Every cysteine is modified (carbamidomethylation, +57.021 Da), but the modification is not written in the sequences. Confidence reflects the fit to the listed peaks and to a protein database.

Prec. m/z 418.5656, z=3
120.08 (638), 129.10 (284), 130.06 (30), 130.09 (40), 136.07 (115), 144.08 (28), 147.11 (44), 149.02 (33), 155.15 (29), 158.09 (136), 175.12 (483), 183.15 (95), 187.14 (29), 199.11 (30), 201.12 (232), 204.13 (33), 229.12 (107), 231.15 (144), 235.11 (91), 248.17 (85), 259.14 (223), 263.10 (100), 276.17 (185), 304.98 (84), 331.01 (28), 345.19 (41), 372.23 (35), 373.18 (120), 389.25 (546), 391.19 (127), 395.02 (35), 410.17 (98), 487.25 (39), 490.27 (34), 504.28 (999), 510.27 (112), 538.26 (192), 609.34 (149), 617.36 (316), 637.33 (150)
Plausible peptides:
1. KFDFVIDLTR - firm
Molecular formula: C59H92N14O16
Error: -5.3 ppm
Bonds covered: 7 of 9
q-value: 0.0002
Protein match: Activating transcription factor 7-interacting protein 2 (Atf7ip2, Q3UL97)
Neutral mass: 1252.675 Da
Order not fixed by the main ion series: K1-F2, L8-T9
Ion assignments:
120.08 638 F immonium
129.10 284 ?
130.06 30 ?
130.09 40 ?
136.07 115 ?
144.08 28 ?
147.11 44 ?
149.02 33 ?
155.15 29 ?
158.09 136 y1-NH3
175.12 483 y1
183.15 95 ?
187.14 29 ?
199.11 30 ?
201.12 232 ID-CO internal
204.13 33 ?
229.12 107 ID internal
231.15 144 ?
235.11 91 FD-CO internal
248.17 85 a2
259.14 223 ?
263.10 100 FD internal
276.17 185 b2
304.98 84 ?
331.01 28 ?
345.19 41 ?
372.23 35 y3-NH3
373.18 120 b3-H2O
389.25 546 y3
391.19 127 b3
395.02 35 ?
410.17 98 FDF internal
487.25 39 y4-NH3
490.27 34 ?
504.28 999 y4
510.27 112 a4
538.26 192 b4
609.34 149 a5
617.36 316 y5
637.33 150 b5

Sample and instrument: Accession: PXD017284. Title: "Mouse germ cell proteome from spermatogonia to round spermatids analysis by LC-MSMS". The sample originates from Mus musculus. Sample conditions: material: male germ cells; fraction: fraction 4. The proteins had been digested by trypsin. MS2 spectra: HCD, acquired on Q Exactive HF.